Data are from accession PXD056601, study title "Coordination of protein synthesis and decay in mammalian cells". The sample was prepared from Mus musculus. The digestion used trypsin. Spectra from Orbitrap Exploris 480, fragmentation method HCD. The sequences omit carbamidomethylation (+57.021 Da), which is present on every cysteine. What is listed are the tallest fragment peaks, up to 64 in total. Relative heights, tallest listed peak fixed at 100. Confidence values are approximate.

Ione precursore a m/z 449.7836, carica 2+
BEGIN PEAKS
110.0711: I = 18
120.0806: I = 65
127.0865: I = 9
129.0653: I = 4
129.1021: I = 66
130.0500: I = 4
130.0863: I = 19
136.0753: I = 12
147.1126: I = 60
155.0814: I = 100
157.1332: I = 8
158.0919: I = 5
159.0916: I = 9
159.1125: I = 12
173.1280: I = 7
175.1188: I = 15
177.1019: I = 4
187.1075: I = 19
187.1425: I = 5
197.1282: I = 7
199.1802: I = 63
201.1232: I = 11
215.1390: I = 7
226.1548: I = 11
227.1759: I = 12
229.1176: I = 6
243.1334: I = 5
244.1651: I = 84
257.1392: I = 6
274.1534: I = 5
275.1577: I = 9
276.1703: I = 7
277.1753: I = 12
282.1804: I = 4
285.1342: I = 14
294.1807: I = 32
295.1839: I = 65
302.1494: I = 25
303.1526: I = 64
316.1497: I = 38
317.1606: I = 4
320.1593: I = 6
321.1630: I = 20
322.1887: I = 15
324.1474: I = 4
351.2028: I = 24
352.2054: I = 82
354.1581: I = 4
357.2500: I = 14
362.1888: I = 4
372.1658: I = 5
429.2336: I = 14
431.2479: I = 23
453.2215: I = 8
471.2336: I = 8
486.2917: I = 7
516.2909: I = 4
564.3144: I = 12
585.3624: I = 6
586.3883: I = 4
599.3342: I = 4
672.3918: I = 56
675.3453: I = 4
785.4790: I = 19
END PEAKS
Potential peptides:
* ILSVELPK - near certain
Modified residues: none
Molecular formula: C42H75N9O12
Explained intensity: 37%
Protein: DNA replication complex GINS protein PSF3 (Gins3, Q9CY94)
Taxon: Mus musculus
Observed mass: 897.553 Da
Ions assigned: y1 +K 147.1126 | y2 +P 244.1651 | y3 +L 357.2500 | y4 +E 486.2917 | y5 +V 585.3624 | y6 +S 672.3918 | y7 +L 785.4790 | b2 +IL 227.1759 | y1-H2O 129.1021 | y1-NH3 130.0863 | y2-H2O 226.1548 | a2 199.1802 | internal-SVE 316.1497 | internal-LSVE 429.2336